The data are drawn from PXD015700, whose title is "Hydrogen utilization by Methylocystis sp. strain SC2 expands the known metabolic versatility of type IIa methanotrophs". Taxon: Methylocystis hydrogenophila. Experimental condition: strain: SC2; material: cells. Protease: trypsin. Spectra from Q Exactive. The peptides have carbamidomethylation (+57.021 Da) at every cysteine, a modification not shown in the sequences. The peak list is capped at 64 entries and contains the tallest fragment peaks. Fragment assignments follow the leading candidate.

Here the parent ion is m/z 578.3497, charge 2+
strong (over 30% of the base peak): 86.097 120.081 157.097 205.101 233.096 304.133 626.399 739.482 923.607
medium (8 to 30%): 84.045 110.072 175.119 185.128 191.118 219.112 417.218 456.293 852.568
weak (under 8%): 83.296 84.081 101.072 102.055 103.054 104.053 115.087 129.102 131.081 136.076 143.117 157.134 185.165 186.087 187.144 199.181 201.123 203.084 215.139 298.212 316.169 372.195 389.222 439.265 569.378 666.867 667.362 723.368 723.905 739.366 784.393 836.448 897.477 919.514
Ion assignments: 626.399 = y(6), 304.133 = b(3), 86.097 = imm(L/I), 739.482 = y(7), 233.096 = b(2), 205.101 = a(2), 923.607 = y(9), 456.293 = y(4), 852.568 = y(8), 417.218 = b(4), 175.119 = y(1), 185.128 = AL internal, 439.265 = y(4)-NH3, 157.134 = AL-CO internal, 569.378 = y(5), 389.222 = a(4), 104.053 = imm(M), 203.084 = MA internal, 298.212 = ALL internal, 316.169 = MAL internal
Peptide matches:
  TMALLGLPLAR | 99%
Elemental formula: C52H94N14O13S
Calculated monoisotopic mass: 1154.6846 Da
Precursor mass error: +0.3 ppm
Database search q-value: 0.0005
Observed mass: 1154.685 Da